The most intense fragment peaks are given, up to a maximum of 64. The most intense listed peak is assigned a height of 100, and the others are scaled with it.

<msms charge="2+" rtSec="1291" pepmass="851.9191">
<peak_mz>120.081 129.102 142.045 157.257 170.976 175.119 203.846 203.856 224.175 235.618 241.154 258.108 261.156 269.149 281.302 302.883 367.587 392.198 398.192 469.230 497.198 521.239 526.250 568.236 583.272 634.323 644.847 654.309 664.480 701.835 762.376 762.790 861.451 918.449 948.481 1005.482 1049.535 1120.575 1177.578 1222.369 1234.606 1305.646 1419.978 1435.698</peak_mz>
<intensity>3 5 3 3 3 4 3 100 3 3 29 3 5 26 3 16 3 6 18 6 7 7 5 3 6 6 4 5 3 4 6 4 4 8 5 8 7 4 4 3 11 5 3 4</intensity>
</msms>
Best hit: [Delta:H(2)C(2)]-LEEAGGATSVQIEMNK
Match confidence: 90%
Theoretical neutral mass: 1701.8244 Da; Intensity explained: 47%; Order taken from the database: L1-E2, N15-K16
Assigned peaks: y2+ (261.156), y3+ (392.198), y4+ (521.239), y5+ (634.323), y6+ (762.376), y7+ (861.451), y8+ (948.481), y9+ (1049.535), y10+ (1120.575), y11+ (1177.578), y12+ (1234.606), y13+ (1305.646), b2+ (269.149), b3+ (398.192), b4+ (469.230), b5+ (526.250), b6+ (583.272), b7+ (654.309), y1-H2O+ (129.102), a2+ (241.154), int. EAG (258.108)

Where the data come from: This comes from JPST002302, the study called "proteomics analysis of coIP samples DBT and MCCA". The sample originates from Mus musculus. Sample conditions: treatment: IgG control pull-down. The proteins were cleaved with trypsin. The fragmentation method was HCD, and the measurements were made on Q Exactive.